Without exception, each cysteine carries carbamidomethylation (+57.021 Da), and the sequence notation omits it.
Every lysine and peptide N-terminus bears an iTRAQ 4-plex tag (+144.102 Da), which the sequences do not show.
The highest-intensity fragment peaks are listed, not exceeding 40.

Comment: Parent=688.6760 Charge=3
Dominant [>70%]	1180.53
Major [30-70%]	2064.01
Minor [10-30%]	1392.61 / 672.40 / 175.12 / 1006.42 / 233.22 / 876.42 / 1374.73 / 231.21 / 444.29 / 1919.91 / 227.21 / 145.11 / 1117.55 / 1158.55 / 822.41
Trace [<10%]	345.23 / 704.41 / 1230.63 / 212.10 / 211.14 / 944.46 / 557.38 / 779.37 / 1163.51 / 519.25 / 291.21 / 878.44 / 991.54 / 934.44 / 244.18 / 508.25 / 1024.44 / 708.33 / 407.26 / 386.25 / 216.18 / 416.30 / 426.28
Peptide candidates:
- VTVLDPDPNAPAAEFADR plus a sodium ion in place of a proton (+21.982 Da), site not determined [high]
Species: Neisseria gonorrhoeae; Neutral mass: 2063.006 Da
Peak identities: 145.11 cleaved tag | 175.12 y_1 | 216.18 a_1 | 244.18 b_1 | 345.23 b_2 | 416.30 a_3 | 426.28 b_3-18 | 444.29 b_3 | 508.25 y_4 | 557.38 b_4 | 672.40 b_5 | 708.33 y_6 | 779.37 y_7 | 876.42 y_8 | 1158.55 y_11 | 1392.61 y_13 | 2064.01 p

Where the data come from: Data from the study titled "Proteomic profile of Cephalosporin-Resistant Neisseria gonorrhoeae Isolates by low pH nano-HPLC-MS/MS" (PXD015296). The sample is from Neisseria gonorrhoeae. Sample conditions: material: cells; medium: GC agar; time: 20 h growth; extract: whole-cell lysate, tryptic peptides; itraq channels: reference strain ATCC 49226 (114) and three cephalosporin-resistant clinical isolates (115, 116, 117). Cleavage enzyme: trypsin. The instrument in this experiment was Q Exactive.